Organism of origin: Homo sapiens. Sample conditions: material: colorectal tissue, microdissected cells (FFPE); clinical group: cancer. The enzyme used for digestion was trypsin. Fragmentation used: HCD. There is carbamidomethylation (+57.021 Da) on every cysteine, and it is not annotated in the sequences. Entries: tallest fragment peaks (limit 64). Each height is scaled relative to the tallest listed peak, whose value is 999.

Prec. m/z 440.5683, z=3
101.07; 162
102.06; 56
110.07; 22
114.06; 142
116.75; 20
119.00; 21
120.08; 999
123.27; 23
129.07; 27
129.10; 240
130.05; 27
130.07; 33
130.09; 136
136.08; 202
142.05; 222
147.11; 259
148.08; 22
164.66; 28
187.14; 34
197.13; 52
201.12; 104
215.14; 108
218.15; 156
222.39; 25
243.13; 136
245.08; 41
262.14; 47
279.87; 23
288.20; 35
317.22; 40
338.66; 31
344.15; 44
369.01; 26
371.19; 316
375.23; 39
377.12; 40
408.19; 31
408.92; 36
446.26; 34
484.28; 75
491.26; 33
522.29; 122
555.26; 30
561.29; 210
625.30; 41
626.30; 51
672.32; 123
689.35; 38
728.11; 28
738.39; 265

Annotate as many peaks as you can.
147.11 (y1) | 218.15 (y2) | 317.22 (y3) | 446.26 (y4) | 561.29 (y5) | 689.35 (y6) | 243.13 (b2) | 371.19 (b3) | 484.28 (b4) | 129.10 (y1-18) | 130.09 (y1-17) | 201.12 (y2-17) | 672.32 (y6-17) | 215.14 (a2) | 245.08 (internal DE) | 344.15 (internal DEV) | 101.07 (imm(Q)) | 102.06 (imm(E)) | 120.08 (imm(F))

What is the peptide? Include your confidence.
LEQLFQDEVAK (99%)

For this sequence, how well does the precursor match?
The m/z should be 440.5662 in theory, so the error is +4.7 ppm.